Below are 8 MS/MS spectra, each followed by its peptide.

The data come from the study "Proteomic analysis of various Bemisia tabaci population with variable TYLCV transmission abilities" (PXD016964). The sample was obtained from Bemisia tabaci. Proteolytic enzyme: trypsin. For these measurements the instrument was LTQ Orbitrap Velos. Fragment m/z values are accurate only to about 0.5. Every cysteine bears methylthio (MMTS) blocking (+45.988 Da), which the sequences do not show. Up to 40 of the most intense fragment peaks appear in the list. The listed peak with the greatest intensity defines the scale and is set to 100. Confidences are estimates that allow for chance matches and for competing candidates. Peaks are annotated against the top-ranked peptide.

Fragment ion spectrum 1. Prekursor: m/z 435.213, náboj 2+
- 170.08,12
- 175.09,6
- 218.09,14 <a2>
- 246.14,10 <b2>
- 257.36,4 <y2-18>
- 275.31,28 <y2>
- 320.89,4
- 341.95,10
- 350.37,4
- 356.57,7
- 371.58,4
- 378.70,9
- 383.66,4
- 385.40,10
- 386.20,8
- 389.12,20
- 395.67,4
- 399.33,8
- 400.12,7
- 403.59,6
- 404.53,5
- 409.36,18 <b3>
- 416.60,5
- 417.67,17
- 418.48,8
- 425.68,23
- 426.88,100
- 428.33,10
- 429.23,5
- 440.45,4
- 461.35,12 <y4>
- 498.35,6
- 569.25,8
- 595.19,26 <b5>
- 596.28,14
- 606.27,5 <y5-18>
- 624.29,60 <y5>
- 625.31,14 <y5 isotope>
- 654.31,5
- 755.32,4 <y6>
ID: NMYADKK - 0.95

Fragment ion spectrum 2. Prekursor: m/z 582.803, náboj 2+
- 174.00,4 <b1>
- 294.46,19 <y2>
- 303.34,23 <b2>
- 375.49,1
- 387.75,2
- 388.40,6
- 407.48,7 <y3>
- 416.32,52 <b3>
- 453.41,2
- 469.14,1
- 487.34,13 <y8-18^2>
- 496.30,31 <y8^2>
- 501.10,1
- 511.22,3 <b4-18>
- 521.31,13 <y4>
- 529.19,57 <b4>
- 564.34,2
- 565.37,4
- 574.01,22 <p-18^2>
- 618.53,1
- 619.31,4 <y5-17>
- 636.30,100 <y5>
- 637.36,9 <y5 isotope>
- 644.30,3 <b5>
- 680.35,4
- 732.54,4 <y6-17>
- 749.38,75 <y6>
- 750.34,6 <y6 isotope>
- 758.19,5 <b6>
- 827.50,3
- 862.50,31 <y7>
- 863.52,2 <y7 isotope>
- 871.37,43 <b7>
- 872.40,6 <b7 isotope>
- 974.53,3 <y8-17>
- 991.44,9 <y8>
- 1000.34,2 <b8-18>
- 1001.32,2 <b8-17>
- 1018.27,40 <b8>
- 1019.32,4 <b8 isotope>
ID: (ac)-MELLDNLFK - 0.99

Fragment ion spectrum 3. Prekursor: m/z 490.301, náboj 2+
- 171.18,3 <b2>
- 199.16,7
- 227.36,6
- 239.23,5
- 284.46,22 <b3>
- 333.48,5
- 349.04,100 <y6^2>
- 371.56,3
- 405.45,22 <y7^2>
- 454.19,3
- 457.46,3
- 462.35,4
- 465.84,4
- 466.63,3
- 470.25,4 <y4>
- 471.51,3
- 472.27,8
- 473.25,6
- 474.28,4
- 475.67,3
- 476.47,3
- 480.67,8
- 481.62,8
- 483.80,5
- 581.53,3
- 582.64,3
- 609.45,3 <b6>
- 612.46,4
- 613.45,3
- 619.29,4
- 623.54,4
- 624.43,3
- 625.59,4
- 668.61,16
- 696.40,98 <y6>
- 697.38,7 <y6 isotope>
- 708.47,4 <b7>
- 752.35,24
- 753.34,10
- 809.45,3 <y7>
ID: GIIPEVVPR - 0.99

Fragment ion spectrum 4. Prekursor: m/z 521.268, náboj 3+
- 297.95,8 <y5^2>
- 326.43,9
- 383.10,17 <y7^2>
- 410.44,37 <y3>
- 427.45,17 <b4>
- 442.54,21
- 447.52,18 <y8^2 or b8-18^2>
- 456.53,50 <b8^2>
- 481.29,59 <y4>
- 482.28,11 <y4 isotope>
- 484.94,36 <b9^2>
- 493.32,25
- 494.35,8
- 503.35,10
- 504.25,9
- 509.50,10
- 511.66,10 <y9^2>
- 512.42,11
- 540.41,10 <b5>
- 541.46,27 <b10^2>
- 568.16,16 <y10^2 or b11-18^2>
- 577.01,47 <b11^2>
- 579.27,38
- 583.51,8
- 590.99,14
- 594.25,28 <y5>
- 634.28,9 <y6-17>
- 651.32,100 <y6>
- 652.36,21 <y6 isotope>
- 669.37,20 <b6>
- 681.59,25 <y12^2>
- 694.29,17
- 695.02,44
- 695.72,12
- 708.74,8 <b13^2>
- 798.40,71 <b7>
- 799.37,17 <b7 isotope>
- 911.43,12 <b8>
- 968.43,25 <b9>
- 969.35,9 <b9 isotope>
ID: AELILEEIGIACNK - 0.99

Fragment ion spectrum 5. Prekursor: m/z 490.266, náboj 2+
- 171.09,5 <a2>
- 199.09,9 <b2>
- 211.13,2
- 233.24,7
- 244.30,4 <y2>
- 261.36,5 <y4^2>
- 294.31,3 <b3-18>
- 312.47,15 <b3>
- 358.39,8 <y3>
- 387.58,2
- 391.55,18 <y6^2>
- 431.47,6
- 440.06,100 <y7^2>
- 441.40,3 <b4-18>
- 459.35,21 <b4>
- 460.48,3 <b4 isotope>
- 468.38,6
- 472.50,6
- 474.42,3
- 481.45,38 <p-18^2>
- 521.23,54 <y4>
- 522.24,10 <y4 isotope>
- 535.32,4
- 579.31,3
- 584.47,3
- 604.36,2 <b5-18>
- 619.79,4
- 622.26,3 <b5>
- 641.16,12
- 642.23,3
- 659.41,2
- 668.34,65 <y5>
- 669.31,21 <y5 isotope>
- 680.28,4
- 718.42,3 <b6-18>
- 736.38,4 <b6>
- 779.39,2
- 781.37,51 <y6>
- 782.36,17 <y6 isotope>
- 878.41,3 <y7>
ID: TPLFYNPK - 0.99

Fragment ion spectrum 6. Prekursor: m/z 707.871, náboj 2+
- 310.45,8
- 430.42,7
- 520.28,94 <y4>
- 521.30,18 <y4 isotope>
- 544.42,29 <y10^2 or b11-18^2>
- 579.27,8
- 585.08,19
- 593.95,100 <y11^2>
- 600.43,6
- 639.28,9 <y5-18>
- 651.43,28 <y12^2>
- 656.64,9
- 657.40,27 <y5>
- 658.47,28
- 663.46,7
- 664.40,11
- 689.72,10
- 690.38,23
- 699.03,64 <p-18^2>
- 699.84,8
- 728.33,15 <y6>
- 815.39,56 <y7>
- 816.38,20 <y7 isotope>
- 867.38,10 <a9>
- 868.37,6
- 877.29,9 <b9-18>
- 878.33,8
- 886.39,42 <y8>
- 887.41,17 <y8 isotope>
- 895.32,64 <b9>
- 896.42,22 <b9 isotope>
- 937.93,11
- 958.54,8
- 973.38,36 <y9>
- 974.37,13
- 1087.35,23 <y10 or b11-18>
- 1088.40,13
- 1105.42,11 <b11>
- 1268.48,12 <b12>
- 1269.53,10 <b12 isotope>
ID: IDVNSASAHPLYK - 0.99

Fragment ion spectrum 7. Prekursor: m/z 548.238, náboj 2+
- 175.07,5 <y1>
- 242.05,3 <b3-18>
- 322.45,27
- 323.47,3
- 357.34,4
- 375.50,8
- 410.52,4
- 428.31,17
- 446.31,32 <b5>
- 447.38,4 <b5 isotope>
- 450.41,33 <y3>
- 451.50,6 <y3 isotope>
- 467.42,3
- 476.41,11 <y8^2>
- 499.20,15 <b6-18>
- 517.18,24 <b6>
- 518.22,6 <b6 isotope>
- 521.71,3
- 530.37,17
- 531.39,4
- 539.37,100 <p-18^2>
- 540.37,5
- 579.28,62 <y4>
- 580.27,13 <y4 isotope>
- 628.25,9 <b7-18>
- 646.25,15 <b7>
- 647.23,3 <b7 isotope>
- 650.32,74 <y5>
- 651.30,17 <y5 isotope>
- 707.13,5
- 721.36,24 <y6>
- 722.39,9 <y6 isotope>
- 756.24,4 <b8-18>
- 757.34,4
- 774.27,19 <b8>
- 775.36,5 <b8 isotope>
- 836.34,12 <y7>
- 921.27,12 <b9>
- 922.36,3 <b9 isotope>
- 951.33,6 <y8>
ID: GSDDAAEQFR - 0.99

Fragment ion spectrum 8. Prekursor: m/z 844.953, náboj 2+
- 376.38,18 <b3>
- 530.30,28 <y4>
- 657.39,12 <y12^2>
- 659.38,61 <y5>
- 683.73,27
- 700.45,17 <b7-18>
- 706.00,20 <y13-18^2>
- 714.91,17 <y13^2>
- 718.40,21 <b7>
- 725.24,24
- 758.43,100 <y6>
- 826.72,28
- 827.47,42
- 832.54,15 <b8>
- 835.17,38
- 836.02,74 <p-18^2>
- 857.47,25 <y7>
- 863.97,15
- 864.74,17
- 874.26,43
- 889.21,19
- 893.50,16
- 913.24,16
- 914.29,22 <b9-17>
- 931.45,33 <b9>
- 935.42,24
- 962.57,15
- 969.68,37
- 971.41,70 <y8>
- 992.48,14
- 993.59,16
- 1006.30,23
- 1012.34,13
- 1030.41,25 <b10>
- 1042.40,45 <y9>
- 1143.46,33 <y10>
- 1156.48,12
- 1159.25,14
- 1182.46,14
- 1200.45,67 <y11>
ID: FLDLGTANVVENQLR - 0.99